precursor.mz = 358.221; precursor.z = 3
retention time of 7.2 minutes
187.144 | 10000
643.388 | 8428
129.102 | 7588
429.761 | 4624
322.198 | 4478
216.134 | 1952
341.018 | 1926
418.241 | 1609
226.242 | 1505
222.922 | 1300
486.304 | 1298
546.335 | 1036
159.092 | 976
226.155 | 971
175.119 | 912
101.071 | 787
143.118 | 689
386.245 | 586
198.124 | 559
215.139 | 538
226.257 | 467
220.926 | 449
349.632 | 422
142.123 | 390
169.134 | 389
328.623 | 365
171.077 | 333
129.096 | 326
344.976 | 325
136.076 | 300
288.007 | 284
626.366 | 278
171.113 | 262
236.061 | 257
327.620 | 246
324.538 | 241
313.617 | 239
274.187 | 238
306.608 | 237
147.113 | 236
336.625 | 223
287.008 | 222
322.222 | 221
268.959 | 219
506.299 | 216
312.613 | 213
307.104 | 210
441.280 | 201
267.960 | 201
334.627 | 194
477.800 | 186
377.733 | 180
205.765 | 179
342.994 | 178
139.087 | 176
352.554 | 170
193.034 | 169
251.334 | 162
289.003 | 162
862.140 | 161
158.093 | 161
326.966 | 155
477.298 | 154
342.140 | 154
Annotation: 175.119: y(1), 274.187: y(2), 418.241: y(4), 546.335: y(5), 643.388: y(6), 322.198: y(6)++, 386.245: y(7)++, 429.761: y(8)++, 486.304: y(9)++, 324.538: y(9)+++, 215.139: b(2), 158.093: y(1)-NH3, 626.366: y(6)-NH3, 377.733: y(7)-NH3++, 477.298: y(9)-H2O++, 187.144: a(2), 198.124: internal SK-H2O, 216.134: internal SK, 226.155: internal KP, 441.280: internal SKPK, 477.800: y(9)-H2O++ 13C
Peptide matches:
  TISKPKGSVR: 0.99
Calculated mass: 1071.6400 Da
Bonds covered: 8 of 9

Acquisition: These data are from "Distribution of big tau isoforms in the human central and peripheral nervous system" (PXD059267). Organism(s): Homo sapiens. Peptides were produced with trypsin as the protease. The instrument was Orbitrap Exploris 480, and the fragmentation method was HCD.